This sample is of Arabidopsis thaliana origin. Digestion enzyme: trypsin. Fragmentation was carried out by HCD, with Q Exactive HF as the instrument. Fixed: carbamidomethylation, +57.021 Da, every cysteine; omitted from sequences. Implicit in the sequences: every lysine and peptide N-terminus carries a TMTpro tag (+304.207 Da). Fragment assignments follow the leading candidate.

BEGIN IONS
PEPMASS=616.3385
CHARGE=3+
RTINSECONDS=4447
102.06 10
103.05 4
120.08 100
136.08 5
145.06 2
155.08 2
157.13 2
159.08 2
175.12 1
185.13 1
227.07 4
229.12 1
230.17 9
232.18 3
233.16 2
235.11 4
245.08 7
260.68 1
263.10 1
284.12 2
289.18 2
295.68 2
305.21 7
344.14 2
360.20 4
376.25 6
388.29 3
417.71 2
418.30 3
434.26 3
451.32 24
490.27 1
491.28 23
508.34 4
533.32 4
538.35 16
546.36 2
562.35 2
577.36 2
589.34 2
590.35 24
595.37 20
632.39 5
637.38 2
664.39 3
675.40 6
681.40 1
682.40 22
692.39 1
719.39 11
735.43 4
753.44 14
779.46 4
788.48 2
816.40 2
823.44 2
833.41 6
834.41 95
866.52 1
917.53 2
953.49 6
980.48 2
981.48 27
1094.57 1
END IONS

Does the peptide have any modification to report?
No.

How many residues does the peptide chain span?
Residues: 12.

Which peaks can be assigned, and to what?
immonium F at 120.08; b5 at 834.41; b6 at 981.48; b3 at 590.35; y1 at 451.32; b2 at 491.28; y4 at 682.40; y3 at 595.37; y2 at 538.35; y5 at 753.44; b4 at 719.39; immonium E at 102.06; whole tag at 305.21; int ED at 245.08; b1 at 376.25; a6 at 953.49; int ED-H2O at 227.07; y5-H2O at 735.43; int DF-CO at 235.11; y4-H2O at 664.39; int SG at 145.06; int AS at 159.08; b5-H2O at 816.40; int LA-CO at 157.13; y3-H2O(2+) at 289.18; y3-H2O at 577.36; int DVE at 344.14; a3 at 562.35; y2-H2O(2+) at 260.68; int DF at 263.10; b7 at 1094.57; y6 at 866.52; int LA at 185.13; int VE at 229.12

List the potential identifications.
ADVEDFLASGSK
Reliability: 99%

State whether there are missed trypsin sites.
No.

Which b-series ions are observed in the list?
b1, b2, b3, b4, b5, b6 and b7.

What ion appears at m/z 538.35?
The peak at m/z 538.35 is y2: the last 2 residues (SK), charge 1+.

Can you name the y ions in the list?
y1, y2, y3, y4, y5 and y6.